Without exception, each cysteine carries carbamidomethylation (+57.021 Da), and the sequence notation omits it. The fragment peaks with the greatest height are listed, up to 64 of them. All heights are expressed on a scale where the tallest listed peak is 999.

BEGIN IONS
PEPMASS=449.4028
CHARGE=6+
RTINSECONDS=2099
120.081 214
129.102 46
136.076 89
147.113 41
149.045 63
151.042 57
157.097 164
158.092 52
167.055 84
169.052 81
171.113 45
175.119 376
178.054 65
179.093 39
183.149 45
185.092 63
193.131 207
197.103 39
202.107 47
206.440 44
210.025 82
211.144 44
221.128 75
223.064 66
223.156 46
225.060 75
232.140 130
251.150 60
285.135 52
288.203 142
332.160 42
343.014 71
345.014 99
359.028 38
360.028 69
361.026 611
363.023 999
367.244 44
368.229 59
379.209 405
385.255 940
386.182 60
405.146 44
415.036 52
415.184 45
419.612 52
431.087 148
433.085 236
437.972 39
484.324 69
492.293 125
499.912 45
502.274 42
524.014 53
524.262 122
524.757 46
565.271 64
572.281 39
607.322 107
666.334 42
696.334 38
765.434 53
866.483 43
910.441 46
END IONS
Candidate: SPTFHLGDAAHLQAEIHTGSHVPLR
Estimated probability: 90%
Modifications: none
Formula: C119H183N37O35
Share of listed intensity explained: 38%
Bond coverage: 8 of 24
Source protein: Zona pellucida sperm-binding protein 3 (ZP3, P21754)
Location: 187-211
Species: Homo sapiens
Precursor neutral mass: 2690.373 Da
Peaks accounted for: 175.119 -> y1 +R; 288.203 -> y2 +L; 385.255 -> y3 +P; 193.131 -> y3^2; 484.324 -> y4 +V; 765.434 -> y7 +GSH; 866.483 -> y8 +T; 502.274 -> y9^2 +H; 185.092 -> b2 +SP; 158.092 -> y1-17; 367.244 -> y3-18; 368.229 -> y3-17; 157.097 -> a2; 379.209 -> int. HLQ; 386.182 -> int. TFH; 120.081 -> imm(F)

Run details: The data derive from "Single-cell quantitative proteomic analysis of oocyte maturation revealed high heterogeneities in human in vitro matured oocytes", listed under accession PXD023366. Biological source: Homo sapiens. Protease for the digest: trypsin. For these measurements the instrument was Q Exactive HF and fragmentation was done by HCD.